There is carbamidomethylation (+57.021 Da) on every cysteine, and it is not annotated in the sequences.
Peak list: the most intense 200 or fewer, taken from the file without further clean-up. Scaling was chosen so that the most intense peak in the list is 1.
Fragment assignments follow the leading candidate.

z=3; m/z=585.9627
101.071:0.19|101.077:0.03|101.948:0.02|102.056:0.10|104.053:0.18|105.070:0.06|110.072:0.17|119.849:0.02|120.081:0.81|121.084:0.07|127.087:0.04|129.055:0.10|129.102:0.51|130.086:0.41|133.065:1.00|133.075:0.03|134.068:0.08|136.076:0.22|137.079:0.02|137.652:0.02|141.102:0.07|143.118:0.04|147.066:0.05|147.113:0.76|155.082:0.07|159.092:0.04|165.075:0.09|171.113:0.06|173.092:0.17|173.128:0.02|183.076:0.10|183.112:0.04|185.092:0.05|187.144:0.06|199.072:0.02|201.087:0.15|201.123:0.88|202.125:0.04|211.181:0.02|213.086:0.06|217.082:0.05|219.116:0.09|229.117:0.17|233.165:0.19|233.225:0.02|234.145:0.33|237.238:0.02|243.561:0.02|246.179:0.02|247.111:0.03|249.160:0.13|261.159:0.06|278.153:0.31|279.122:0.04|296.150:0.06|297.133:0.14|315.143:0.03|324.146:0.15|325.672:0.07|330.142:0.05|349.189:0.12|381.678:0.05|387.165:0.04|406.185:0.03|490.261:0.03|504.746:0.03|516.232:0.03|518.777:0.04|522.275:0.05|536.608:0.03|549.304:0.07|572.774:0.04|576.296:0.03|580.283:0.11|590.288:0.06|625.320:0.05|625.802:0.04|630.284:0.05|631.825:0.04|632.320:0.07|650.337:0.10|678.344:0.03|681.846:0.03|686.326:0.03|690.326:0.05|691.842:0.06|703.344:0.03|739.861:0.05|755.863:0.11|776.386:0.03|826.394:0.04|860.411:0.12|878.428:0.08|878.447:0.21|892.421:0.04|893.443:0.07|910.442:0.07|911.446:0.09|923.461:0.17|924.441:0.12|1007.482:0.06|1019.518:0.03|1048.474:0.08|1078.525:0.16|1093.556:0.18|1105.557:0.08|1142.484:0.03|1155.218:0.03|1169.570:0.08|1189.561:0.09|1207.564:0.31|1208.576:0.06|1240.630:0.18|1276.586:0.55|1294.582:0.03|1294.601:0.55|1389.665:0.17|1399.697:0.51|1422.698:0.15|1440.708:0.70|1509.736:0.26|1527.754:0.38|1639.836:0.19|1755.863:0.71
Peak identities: y1 147.113, y2 278.153, y3 349.189, y5 549.304, y6 678.344, y8 878.428, y11++ 631.825, y12 1399.697, y13 1527.754, b2 229.117, b5 650.337, b5++ 325.672, b7 878.447, b8 1007.482, b9 1078.525, b10 1207.564, b11 1294.601, b13++ 739.861, y1-H2O 129.102, y1-NH3 130.086, y8-H2O 860.411, y12-NH3++ 691.842, y13-H2O 1509.736, y13-NH3++ 755.863, b5-H2O 632.320, b10-H2O 1189.561, b11-H2O 1276.586, b12-H2O 1389.665, a2 201.123, parent-NH3+++ 580.283, parent 1755.863, int(EA-CO) 173.092, int(EA-H2O) 183.076, int(ES-H2O) 199.072, int(EA) 201.087, int(ES) 217.082, int(HRLD) 522.275, Imm-Q 101.071, Imm-E 102.056, Imm-M 104.053, Imm-H 110.072, a2 isotope 202.125, b10 isotope 1208.576
Call: DLQHRLDEAESLAMK 99%
Modifications: none | Molecular formula: C73H122N22O26S | Error: +2.4 ppm | Intensity explained: 55% | Bond coverage: 12 of 14 | Organism: Danio rerio | Precursor neutral mass: 1754.866 Da | Stretches of unproven order: D1-L2, L6-D7

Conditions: The sample under study is from Danio rerio. Sample details: material: larval heads. The digestion used trypsin. Run on Q Exactive. Processing: isotope clusters collapsed and converted to charge 1; other peaks left as measured.